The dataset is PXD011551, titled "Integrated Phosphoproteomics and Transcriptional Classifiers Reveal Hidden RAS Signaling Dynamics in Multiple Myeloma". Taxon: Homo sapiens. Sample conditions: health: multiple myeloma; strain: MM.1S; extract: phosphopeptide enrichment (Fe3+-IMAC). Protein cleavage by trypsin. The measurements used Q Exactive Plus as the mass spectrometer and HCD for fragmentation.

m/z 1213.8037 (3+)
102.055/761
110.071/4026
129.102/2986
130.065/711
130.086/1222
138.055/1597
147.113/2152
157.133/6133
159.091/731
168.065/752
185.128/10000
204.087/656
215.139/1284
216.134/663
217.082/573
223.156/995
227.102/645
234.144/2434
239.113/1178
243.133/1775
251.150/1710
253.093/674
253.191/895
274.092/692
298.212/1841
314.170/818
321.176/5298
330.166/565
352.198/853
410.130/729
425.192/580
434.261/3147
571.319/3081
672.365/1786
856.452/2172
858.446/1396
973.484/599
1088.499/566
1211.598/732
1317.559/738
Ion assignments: 147.11 [y1 +K], 234.14 [y2 +S], 321.18 [y3 +S], 434.26 [y4 +L], 571.32 [y5 +H], 672.37 [y6 +T], 858.45 [y7 +W], 1088.50 [y9 +DD], 1317.56 [y12 +GGD], 185.13 [b2 +IA], 298.21 [b3 +L], 856.45 [b8], 1211.60 [b11 +PEE], 129.10 [y1-H2O], 130.09 [y1-NH3], 216.13 [y2-H2O], 157.13 [a2], 215.14 [int(LE-CO)], 217.08 [int(ES)], 223.16 [int(HL-CO)], 227.10 [int(PE)], 239.11 [int(TH)], 243.13 [int(LE)], 251.15 [int(HL)], 314.17 [int(ALE)], 330.17 [int(LES)], 352.20 [int(THL)], 425.19 [int(WTH)], 102.06 [imm. E], 110.07 [imm. H], 159.09 [imm. W]
Assignment: IALESEGRPEEQMES(ph)DNC(cam)S(ph)GGDDDWTHLSSK
Conf.: probable
Other possibilities: n/a
Modified residues: phosphorylation on S15, carbamidomethylation on C18 and phosphorylation on S19
Elemental formula: C140H217N41O65P2S2
Backbone bonds with an ion: 13 of 30
Protein match: Sequestosome-1 (SQSTM1, Q13501)
Protein positions: 314-344